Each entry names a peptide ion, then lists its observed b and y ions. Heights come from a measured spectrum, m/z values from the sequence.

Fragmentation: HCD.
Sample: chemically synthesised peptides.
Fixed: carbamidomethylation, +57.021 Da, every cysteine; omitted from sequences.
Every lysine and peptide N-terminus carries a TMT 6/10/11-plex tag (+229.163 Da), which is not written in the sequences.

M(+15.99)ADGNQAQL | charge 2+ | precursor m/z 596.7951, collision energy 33
132.102:8.3 y1
260.160:40.0 y2
331.198:8.3 y3
377.206:25.0 b1
448.243:36.7 b2
563.270:61.7 b3
620.291:26.7 b4
734.334:68.3 b5
862.393:93.3 b6
933.430:100.0 b7
1061.488:5.0 b8

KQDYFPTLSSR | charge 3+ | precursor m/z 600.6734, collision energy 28
175.119:12.0 y1
262.151:1.0 y2
294.218:7.0 b1++
330.687:5.0 y6++
358.247:5.0 b2++
404.222:2.0 y7++
415.760:100.0 b3++
462.267:2.0 y4
497.292:20.0 b4++
563.315:2.0 y5
570.826:37.0 b5++
619.353:2.0 b6++
660.367:23.0 y6
669.877:10.0 b7++
726.419:10.0 b8++
769.935:7.0 b9++
807.436:7.0 y7
970.499:27.0 y8
1140.645:2.0 b5

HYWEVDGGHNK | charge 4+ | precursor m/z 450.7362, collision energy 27
184.118:9.0 b1++
265.650:9.0 b2++
314.192:29.0 y3++
319.177:1.0 y7+++
342.703:7.0 y4++
358.690:52.0 b3++
367.229:91.0 b1
371.214:59.0 y5++
376.276:26.0 y1
423.211:65.0 b4++
424.217:15.0 y9+++
428.727:76.0 y6++
437.542:9.0 b9+++
472.745:9.0 b5++
475.556:4.0 b10+++
478.262:87.0 y7++
478.572:4.0 y10+++
490.319:57.0 y2
530.292:73.0 b2
542.783:100.0 y8++
558.769:4.0 b7++
587.280:8.0 b8++
635.823:25.0 y9++
684.399:1.0 y4
716.372:11.0 b3
717.354:6.0 y10++
741.421:3.0 y5
845.414:9.0 b4
856.447:3.0 y6

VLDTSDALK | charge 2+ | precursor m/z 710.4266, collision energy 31
329.239:61.0 b1
376.276:44.0 y1
442.323:31.0 b2
489.360:13.0 y2
557.350:100.0 b3
560.397:90.0 y3
658.397:15.0 b4
675.424:11.0 y4
745.429:8.0 b5
762.456:19.0 y5
860.456:76.0 b6
863.504:81.0 y6
931.493:17.0 b7
978.531:28.0 y7
1044.578:24.0 b8
1091.615:59.0 y8

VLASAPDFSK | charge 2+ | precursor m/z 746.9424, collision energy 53
329.239:100.0 b1
376.276:14.0 y1
442.323:50.0 b2
463.308:11.0 y2
513.360:30.0 b3
600.392:13.0 b4
610.376:8.0 y3
671.429:1.0 b5
725.403:2.0 y4
822.456:3.0 y5

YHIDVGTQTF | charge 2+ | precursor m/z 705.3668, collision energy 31
166.086:20.0 y1
267.134:17.0 y2
393.234:12.0 b1
395.193:3.0 y3
429.240:27.0 b5++
457.750:49.0 b6++
508.274:18.0 b7++
530.292:47.0 b2
572.303:15.0 b8++
622.827:9.0 b9++
643.377:30.0 b3
758.403:100.0 b4
857.472:42.0 b5
914.493:39.0 b6
1015.541:25.0 b7
1143.600:11.0 b8

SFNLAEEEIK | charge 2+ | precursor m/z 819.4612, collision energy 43
317.202:77.0 b1
376.276:42.0 y1
464.271:40.0 b2
489.360:18.0 y2
578.314:100.0 b3
618.402:6.0 y3
691.398:35.0 b4
747.445:6.0 y4
762.435:23.0 b5
876.488:3.0 y5
891.477:15.0 b6
947.525:4.0 y6
1020.520:9.0 b7
1060.609:2.0 y7
1149.562:4.0 b8

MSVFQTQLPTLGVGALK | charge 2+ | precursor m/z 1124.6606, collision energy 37
361.211:39.0 b1
376.276:71.0 y1
448.243:58.0 b2
489.360:33.0 y2
547.311:66.0 b3
560.397:19.0 y3
617.418:63.0 y4
694.380:53.0 b4
716.487:13.0 y5
773.508:58.0 y6
822.438:64.0 b5
886.592:18.0 y7
923.486:34.0 b6
987.640:7.0 y8
1051.544:68.0 b7
1084.693:100.0 y9
1164.628:48.0 b8
1197.777:15.0 y10
1325.835:4.0 y11
1426.883:7.0 y12

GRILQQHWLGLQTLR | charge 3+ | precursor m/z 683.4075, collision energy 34
175.119:58.0 y1
222.150:5.0 b2++
287.192:3.0 b1
288.203:4.0 y2
389.251:3.0 y3
399.263:10.0 b5++
463.293:36.0 b6++
517.309:8.0 y4
531.822:100.0 b7++
562.322:9.0 y9++
624.862:47.0 b8++
630.393:9.0 y5
681.404:35.0 b9++
687.415:66.0 y6
709.915:27.0 b10++
766.457:18.0 b11++
797.519:8.0 b5
800.499:72.0 y7
830.486:14.0 b12++
881.010:7.0 b13++
925.578:13.0 b6
937.552:14.0 b14++
986.578:44.0 y8
1062.637:6.0 b7
1123.637:8.0 y9